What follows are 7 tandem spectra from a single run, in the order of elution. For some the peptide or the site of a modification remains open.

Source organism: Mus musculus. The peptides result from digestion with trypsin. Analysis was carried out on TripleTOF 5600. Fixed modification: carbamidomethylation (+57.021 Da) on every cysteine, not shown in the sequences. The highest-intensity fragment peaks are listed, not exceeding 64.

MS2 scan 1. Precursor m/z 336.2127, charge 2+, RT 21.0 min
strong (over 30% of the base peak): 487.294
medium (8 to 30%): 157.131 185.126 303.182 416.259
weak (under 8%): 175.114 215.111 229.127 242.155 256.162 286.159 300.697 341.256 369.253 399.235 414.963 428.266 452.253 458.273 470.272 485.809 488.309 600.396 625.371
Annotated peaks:
a2: 157.131
b2: 185.126
y2-NH3: 229.127
b3: 256.162
y6++: 300.697
y3: 303.182
b4: 369.253
y4-NH3: 399.235
y4: 416.259
y5-NH3: 470.272
y5: 487.294
Likeliest peptide: ALALGAR (70%)

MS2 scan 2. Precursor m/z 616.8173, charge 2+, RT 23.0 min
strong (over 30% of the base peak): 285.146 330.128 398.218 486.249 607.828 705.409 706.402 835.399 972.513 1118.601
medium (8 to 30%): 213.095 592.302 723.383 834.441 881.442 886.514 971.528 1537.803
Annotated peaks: no ion series assigned
Likeliest peptide: none found

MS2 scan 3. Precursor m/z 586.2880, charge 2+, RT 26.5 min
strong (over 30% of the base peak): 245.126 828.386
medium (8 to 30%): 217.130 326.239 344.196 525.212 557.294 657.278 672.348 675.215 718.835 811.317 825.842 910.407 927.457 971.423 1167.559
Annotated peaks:
b3: 344.196
y6: 828.386
y7: 927.457
Likeliest peptide: MIVDLFYDR (40%); alternatively PFVPENSPER (20%)
More than one sequence is compatible with the scan.

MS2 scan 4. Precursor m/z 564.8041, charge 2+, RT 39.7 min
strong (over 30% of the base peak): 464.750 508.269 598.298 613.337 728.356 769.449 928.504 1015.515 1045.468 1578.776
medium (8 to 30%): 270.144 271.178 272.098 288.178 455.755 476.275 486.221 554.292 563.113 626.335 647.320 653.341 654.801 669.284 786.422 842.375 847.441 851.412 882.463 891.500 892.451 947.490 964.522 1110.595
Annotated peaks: no ion series assigned
Likeliest peptide: no reliable match

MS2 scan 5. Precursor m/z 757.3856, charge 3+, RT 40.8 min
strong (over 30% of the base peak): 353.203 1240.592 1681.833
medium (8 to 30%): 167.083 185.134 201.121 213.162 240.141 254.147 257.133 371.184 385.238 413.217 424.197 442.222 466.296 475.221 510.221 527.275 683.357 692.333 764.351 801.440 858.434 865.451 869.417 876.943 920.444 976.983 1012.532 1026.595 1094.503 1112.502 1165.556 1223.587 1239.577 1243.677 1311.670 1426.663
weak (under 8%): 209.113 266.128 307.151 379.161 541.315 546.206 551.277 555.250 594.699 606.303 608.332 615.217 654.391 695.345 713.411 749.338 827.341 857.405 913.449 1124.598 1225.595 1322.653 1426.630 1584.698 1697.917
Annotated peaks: no ion series assigned
Likeliest peptide: not identified

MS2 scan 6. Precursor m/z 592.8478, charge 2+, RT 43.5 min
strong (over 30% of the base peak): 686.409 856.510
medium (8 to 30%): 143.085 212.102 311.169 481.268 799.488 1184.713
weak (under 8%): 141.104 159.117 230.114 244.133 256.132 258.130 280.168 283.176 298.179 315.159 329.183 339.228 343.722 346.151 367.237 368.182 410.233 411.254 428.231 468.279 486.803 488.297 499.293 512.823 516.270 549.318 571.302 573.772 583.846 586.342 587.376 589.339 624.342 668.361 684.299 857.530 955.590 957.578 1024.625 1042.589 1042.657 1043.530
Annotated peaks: no ion series assigned
Likeliest peptide: unidentified

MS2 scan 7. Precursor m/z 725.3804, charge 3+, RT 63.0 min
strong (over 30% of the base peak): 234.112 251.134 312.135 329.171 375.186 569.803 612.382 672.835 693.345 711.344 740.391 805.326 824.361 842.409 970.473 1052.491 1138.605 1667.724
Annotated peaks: no ion series assigned
Likeliest peptide: unassigned